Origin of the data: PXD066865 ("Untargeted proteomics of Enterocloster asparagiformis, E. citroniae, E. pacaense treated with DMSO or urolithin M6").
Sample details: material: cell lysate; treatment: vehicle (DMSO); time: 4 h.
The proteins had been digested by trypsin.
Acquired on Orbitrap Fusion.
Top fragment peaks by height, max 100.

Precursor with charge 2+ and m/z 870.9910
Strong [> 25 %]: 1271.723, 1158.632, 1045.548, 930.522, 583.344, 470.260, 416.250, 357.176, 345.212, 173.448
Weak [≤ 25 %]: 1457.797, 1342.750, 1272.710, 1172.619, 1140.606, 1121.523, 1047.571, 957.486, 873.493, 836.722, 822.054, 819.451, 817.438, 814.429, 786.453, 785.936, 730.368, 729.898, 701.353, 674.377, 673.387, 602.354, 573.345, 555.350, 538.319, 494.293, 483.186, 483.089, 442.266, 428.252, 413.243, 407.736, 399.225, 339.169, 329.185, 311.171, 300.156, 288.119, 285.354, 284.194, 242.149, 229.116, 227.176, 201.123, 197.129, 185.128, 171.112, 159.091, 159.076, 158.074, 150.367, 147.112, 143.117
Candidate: GIIDAILDGSIAK(cm)APTK (confidence 75%)
Precursor neutral mass: 1739.967 Da
Assigned peaks: 143.117 a2, 147.112 y1, 171.112 b2, 185.128 internal AI, 201.123 internal SI, 227.176 internal II, 229.116 internal ID, 284.194 b3, 300.156 internal IDA, 345.212 y3, 399.225 b4, 416.250 y4, 428.252 y8-H2O^2, 442.266 a5, 470.260 b5, 555.350 a6, 583.344 b6, 602.354 y5, 673.387 y6, 785.936 y15^2, 873.493 y8, 930.522 y9, 1045.548 y10, 1140.606 y11-H2O, 1158.632 y11, 1271.723 y12, 1342.750 y13, 1457.797 y14